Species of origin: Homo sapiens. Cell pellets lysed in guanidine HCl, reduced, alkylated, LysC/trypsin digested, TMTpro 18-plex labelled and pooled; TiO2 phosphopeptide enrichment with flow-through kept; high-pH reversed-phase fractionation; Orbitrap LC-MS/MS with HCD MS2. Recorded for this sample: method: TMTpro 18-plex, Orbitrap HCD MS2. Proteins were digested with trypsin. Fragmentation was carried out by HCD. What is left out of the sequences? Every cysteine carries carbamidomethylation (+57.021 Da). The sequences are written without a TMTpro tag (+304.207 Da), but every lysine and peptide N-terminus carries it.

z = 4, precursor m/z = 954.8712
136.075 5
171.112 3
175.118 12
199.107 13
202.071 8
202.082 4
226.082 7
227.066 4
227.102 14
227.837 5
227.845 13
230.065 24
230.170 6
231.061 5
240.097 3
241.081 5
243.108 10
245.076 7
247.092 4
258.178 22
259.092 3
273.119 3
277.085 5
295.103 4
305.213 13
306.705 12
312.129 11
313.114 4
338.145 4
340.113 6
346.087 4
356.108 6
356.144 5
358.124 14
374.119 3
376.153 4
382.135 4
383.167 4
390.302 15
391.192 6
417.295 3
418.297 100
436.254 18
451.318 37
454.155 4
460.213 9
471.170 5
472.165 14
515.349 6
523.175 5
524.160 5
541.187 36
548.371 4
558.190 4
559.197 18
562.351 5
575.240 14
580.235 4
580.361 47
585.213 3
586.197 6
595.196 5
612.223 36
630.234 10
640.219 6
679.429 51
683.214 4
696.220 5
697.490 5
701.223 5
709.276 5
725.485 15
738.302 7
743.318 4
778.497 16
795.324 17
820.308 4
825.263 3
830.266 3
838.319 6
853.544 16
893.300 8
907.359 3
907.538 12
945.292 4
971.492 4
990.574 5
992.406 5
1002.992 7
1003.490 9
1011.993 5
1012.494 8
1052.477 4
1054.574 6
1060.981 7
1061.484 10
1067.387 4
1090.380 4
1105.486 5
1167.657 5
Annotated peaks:
136.075 → imm(Y)
175.118 → y1+
305.213 → cleaved tag
346.087 → internal-DDD
356.108 → internal-EED-H2O
356.144 → internal-PEE
374.119 → internal-EED
390.302 → a1+
391.192 → y3+
418.297 → b1+
436.254 → internal-PPLQ
460.213 → y4-H3PO4+
471.170 → internal-PEED
515.349 → b2+
558.190 → y4+
575.240 → y5-H3PO4+
586.197 → internal-PEEDD
697.490 → a4+
701.223 → internal-PEEDDD
725.485 → b4+
738.302 → y6-H3PO4+
795.324 → y7-H3PO4+
853.544 → b5+
893.300 → y7+
1090.380 → y9-H3PO4+
Best hit: LPPLQPEEDDDEDEEDDDDLS[+79.9663]QGYDS[+79.9663]SER, probability 0.85; or something unlisted, probability 0.15
Modifications: phosphorylation on S21 and phosphorylation on S26
Chemical formula: C143[13C]7H225N35[15N]2O75P2
Protein match: Chromodomain-helicase-DNA-binding protein 8 (CHD8, Q9HCK8)
Location: 2531-2559
Species: Homo sapiens
Observed mass: 3815.456 Da